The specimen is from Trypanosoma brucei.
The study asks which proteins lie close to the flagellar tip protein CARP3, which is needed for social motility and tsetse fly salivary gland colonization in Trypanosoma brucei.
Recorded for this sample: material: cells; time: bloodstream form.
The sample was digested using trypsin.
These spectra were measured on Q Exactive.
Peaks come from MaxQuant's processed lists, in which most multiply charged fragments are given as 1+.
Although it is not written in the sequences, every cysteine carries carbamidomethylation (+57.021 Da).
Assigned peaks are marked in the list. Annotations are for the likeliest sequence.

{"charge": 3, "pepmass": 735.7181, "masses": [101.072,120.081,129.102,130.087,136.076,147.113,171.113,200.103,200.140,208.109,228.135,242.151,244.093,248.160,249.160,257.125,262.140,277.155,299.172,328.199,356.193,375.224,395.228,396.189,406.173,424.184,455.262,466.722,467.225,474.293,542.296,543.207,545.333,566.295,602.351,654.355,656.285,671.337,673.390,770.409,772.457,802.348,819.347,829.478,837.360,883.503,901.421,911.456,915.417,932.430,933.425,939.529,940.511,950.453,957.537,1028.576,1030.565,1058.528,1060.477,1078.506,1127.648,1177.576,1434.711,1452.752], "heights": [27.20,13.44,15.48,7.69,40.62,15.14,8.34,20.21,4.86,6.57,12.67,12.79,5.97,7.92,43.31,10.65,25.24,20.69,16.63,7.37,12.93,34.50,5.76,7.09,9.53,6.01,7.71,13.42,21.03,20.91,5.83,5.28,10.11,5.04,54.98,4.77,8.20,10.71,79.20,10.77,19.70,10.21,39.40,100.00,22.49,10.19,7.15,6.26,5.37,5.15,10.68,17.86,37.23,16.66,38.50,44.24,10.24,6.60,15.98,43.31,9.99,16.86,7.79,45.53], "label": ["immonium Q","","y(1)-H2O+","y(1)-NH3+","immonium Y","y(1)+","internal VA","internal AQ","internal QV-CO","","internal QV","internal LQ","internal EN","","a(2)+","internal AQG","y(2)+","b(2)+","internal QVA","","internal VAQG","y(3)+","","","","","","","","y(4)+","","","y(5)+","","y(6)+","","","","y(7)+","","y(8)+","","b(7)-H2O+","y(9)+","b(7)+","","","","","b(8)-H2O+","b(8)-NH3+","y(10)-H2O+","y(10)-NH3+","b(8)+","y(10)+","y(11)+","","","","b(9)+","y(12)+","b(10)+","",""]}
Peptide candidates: {"YLSENETLQVAQGVAGAVLDK": "99%"}
Elemental formula: C96H157N25O34 | Calculated monoisotopic mass: 2204.1325 Da | Precursor error: -0.0 ppm | Source protein: Inosine-5'-monophosphate dehydrogenase (P50098) | Protein's organism: Trypanosoma brucei | Measured neutral mass: 2204.132 Da